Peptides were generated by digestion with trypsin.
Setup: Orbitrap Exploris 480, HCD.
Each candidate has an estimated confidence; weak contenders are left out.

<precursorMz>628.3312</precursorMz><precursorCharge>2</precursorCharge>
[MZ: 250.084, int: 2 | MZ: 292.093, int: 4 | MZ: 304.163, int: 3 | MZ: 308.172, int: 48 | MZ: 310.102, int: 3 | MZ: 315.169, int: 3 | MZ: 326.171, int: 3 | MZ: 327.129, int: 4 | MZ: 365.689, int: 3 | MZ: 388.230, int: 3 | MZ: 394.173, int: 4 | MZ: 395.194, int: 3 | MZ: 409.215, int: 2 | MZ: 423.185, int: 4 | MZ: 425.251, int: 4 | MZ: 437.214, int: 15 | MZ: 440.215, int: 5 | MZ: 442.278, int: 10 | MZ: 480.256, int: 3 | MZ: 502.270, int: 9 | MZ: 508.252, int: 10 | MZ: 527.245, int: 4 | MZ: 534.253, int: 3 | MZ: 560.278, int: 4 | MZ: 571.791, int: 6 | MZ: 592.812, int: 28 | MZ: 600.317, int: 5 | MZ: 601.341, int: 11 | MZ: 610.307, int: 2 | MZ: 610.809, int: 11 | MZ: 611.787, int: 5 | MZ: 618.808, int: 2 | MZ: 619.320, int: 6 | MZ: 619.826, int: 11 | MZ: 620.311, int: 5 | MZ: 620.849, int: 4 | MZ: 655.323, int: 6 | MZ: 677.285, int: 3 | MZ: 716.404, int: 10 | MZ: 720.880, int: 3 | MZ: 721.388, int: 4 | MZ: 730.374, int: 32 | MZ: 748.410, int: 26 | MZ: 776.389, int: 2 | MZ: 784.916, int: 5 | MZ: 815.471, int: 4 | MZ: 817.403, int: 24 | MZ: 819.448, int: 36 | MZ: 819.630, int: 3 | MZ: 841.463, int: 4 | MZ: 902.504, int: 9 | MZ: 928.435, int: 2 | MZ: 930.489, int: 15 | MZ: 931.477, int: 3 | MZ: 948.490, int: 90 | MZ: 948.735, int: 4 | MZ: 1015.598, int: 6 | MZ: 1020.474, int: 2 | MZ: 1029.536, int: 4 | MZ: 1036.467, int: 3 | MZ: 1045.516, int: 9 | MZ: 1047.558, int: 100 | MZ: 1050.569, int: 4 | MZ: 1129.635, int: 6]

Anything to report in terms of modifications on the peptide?
The answer is no.

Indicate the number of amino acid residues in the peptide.
12 residues in total.

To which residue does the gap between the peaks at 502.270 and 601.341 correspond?
The separation is 99.071, consistent with valine (V) at residue mass 99.068.

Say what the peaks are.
{"y4": 388.230, "y5 +N": 502.270, "y6 +V": 601.341, "y7 +F": 748.410, "y8 +A": 819.448, "y9 +E": 948.490, "y10 +V": 1047.558, "y11++ +H": 592.812, "b3 +AHV": 308.172, "b4 +E": 437.214, "b5 +A": 508.252, "b6 +F": 655.323, "a5": 480.256, "precursor-H2O++": 619.320}

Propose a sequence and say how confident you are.
AHVEAFVNAAAR
Chance of being right: 99%
Competing matches: none found

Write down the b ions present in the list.
b3, b4, b5 and b6.